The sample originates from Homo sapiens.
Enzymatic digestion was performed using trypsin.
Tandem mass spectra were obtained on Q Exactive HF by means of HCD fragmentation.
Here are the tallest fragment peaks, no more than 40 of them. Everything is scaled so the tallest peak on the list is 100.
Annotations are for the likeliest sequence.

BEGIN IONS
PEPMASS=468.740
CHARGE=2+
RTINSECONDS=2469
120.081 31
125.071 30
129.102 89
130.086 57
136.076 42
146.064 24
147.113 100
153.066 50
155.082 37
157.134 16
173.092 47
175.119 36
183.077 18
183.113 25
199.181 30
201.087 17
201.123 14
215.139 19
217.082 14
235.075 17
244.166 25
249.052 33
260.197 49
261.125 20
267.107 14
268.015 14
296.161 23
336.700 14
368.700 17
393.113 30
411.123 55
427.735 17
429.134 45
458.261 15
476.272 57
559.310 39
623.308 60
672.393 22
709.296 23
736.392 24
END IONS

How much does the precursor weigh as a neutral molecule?
Take the m/z, subtract 1.00728, multiply what remains by 2, and you get 935.465 Da.

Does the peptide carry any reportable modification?
Yes, it carries oxidation on M4.

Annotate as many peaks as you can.
* 147.113 = y1
* 260.197 = y2
* 476.272 = y4
* 623.308 = y5
* 736.392 = y6
* 368.700 = y6²⁺
* 201.087 = b2
* 129.102 = y1-H2O
* 130.086 = y1-NH3
* 458.261 = y4-H2O
* 559.310 = y5-CH4SO
* 672.393 = y6-CH4SO
* 336.700 = y6-CH4SO²⁺
* 183.077 = b2-H2O
* 296.161 = b3-H2O
* 173.092 = a2

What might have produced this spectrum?
  EALM[Oxidation]SELK (confidence 0.98)

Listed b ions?
b2.

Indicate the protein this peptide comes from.
Mast/stem cell growth factor receptor Kit (KIT, P10721), residues 635 to 642; it is shared, with other genes numbering 2.

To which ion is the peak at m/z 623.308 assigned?
Ion: y5. m/z: 623.308. Corresponds to the last 5 residues (MSELK), charge 1+.